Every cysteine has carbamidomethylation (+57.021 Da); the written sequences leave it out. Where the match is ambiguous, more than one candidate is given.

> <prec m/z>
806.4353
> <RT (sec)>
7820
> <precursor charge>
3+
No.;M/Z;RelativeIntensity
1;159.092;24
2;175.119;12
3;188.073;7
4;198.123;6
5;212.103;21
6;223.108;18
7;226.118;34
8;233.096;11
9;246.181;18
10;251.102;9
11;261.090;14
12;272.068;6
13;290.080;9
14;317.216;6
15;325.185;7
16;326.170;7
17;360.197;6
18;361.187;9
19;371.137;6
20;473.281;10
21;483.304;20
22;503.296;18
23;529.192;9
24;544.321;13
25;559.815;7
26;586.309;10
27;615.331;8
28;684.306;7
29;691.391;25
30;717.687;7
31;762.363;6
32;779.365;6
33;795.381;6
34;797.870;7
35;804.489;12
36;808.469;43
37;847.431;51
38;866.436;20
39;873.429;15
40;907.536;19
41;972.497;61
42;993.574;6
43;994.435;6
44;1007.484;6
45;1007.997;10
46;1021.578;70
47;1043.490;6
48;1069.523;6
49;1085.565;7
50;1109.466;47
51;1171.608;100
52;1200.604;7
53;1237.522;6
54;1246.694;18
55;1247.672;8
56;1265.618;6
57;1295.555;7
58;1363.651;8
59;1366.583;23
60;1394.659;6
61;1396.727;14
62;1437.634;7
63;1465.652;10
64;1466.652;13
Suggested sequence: RGVVAPLDVNPQPNIPLEEFGR - 90%
PTMs: none
Calculated mass: 2416.2863 Da
Error: -0.9 ppm
Explained intensity: 39%
Bonds covered: 8 of 21
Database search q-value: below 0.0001
Taxon: Aquifex aeolicus
Precursor neutral mass: 2416.284 Da
Identified fragments:
175.119  y1
198.123  b4-NH3^2
325.185  int PNI
326.170  int PLD
483.304  b5
559.815  b11^2
586.309  y10^2
615.331  b12-NH3^2
808.469  b8
847.431  y7
907.536  b9
1021.578  b10
1171.608  y10
1246.694  b12
1396.727  y12
Apparently also in the isolation window: RDWPEYFDWAVK/2 at m/z 806.38, with y2 246.181, y3 317.216, y4 503.296, b5 684.306, b8 1109.466, b9 1295.555, b10 1366.583, b11 1465.652

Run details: Species of origin: Aquifex aeolicus. The proteins had been digested by trypsin. Recorded with HCD fragmentation (instrument: Q Exactive).